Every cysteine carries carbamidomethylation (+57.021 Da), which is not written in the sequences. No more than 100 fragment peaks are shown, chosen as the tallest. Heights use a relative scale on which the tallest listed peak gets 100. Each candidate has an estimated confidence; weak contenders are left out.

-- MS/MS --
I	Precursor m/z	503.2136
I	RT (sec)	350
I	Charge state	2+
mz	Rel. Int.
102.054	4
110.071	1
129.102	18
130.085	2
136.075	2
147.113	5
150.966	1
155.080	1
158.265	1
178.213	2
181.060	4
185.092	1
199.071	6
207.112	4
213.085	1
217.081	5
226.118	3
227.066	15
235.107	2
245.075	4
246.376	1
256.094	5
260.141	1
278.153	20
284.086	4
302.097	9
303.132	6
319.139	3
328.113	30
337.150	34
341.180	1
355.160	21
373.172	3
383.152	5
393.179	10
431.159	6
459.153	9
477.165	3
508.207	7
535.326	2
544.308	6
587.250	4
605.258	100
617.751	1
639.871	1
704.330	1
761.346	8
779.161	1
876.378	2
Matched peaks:
147.113  y1 +K
278.153  y2 +M
393.179  y3 +D
508.207  y4 +D
605.258  y5 +P
303.132  y5 2+
704.330  y6 +V
761.346  y7 +G
876.378  y8 +D
245.075  b2 +ED
302.097  b3 +G
129.102  y1-H2O
130.085  y1-NH3
260.141  y2-H2O
587.250  y5-H2O
227.066  b2-H2O
284.086  b3-H2O
383.152  b4-H2O
102.054  a1
217.081  a2
185.092  int(PD-CO)
213.085  int(PD)
328.113  int(PDD)
459.153  int(PDDM)
Best match: EDGVPDDMK (prob. 99%)
PTMs: none
Molecular formula: C40H64N10O18S
Precursor error: +0.6 ppm
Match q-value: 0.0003
Neutral mass: 1004.413 Da
Order not shown by the fragments: none

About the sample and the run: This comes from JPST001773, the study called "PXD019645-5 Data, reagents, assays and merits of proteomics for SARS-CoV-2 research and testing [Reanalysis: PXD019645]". Enzyme used for proteolysis: trypsin. The measurements were made on Orbitrap Fusion Lumos.